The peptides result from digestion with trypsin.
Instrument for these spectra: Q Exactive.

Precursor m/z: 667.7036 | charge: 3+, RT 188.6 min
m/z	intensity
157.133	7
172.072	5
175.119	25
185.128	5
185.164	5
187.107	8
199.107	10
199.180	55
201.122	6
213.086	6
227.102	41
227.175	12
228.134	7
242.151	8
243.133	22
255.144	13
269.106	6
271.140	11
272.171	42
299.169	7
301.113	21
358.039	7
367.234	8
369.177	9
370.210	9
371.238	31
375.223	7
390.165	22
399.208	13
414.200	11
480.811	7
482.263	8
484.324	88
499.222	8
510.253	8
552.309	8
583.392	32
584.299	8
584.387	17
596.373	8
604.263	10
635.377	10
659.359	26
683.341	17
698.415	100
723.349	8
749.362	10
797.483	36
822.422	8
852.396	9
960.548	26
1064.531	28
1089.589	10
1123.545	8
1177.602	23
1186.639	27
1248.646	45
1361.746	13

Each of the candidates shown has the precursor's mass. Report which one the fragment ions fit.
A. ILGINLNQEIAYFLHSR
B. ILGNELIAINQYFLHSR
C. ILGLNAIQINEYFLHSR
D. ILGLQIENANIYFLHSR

Answer: B
The number of matched b and y ions is 5 for A, 9 for B, 5 for C and 5 for D.

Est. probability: 0.99
Assignments:
- y1+, 175.119
- a2+, 199.180
- b2+, 227.175
- int GNE, 301.113
- y3+, 399.208
- int LGNE, 414.200
- b5-NH3+, 510.253
- y5+, 659.359
- y6+, 822.422
- y8+, 1064.531
- y9+, 1177.602
- y10+, 1248.646
- y11+, 1361.746
Likely co-fragmented peptide: AAVGALISMPEYVDVIVPR/3 at m/z 667.37, with b3+ 242.151, y2+ 272.171, b4+ 299.169, b5+ 370.210, y3+ 371.238, y4+ 484.324, y5+ 583.392, b7+ 596.373, y6+ 698.415, y7+ 797.483, y8+ 960.548, y9+ 1089.589, y10+ 1186.639